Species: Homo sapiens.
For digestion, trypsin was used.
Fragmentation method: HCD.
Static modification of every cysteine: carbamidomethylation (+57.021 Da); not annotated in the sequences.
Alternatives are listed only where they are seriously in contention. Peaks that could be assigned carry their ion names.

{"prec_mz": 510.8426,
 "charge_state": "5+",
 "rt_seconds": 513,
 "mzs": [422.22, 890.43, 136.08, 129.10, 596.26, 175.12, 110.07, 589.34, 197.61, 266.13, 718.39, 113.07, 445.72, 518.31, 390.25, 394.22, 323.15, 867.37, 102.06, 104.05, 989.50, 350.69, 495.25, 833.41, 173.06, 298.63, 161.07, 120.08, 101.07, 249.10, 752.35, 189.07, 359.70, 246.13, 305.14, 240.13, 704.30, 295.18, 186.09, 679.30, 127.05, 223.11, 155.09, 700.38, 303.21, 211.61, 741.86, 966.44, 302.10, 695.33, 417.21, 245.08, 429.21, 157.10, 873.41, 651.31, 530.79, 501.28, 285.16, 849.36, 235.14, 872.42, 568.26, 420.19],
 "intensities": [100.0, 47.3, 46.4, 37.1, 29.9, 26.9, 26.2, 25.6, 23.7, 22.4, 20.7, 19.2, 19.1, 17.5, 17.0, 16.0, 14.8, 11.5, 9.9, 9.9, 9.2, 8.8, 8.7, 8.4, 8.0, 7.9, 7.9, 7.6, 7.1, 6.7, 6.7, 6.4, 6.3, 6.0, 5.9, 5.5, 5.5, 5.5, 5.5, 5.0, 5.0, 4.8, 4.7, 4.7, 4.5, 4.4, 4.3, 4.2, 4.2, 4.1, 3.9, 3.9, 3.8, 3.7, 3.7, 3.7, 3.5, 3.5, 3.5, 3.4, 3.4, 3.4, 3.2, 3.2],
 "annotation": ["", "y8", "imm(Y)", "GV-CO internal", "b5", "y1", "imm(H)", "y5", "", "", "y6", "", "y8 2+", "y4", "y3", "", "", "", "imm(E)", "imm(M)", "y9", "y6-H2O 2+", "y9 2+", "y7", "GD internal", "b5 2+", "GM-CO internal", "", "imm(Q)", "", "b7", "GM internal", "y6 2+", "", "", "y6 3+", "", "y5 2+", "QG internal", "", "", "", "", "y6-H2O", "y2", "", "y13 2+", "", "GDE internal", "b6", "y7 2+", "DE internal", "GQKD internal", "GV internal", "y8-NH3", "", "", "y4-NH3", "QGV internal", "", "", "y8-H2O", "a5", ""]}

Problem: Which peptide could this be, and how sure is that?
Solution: [+43.0058]-HQGVMVGMGQKDSYVGDEAQSKR
Conf.: high, 99%

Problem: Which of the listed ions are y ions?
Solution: y1, y2, y3, y4, y5, y6, y7, y8, y9 and y13.

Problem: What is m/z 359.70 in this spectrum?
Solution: The signal at m/z 359.70 is annotated y6 2+: the last 6 residues (EAQSKR), charge 2+.

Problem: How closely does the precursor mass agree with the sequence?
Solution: Taking 510.8423 as the calculated m/z, the error equals +0.6 ppm.